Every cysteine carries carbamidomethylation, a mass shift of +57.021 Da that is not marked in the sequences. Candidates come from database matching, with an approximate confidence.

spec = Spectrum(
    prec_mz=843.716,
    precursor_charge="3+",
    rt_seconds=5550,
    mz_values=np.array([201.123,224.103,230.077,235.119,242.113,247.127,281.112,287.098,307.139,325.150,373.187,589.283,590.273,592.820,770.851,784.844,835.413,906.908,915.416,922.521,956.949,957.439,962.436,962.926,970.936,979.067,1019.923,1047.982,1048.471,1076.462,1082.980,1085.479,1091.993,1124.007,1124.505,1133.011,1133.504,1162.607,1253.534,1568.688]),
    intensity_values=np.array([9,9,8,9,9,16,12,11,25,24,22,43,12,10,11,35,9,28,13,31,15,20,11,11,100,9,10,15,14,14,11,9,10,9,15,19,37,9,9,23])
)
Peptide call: DNGAWGTEHREPAFPFQPGSTVE, strong, 90%
PTMs: none
Calculated monoisotopic mass: 2528.1357 Da
Share of listed intensity explained: 56%
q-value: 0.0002
Stretches of unproven order: D1-N2, A4-E11, P12-F14, P15-F16, P18-G19, S20-T21, V22-E23
Assigned peaks: 247.13 (y2), 589.28 (y6), 230.08 (b2), 287.10 (b3), 1253.53 (b11), 1568.69 (b14), 784.84 (b14^2), 906.91 (b16^2), 970.94 (b17^2), 1047.98 (b19^2), 1082.98 (b20-17^2), 1133.01 (b21-18^2), 1133.50 (b21-17^2), 201.12 (TV internal), 224.10 (PGS-18 internal), 242.11 (PGS internal), 373.19 (PFQ internal)

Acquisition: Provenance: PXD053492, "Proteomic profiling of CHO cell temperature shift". The sample was obtained from Cricetulus griseus. Recorded for this sample: strain: CHO-K1 (monoclonal antibody producing); material: cells; medium: SFM-II; treatment: 37 °C (no shift). Digestion was done with trypsin. Acquired on Orbitrap Eclipse with HCD.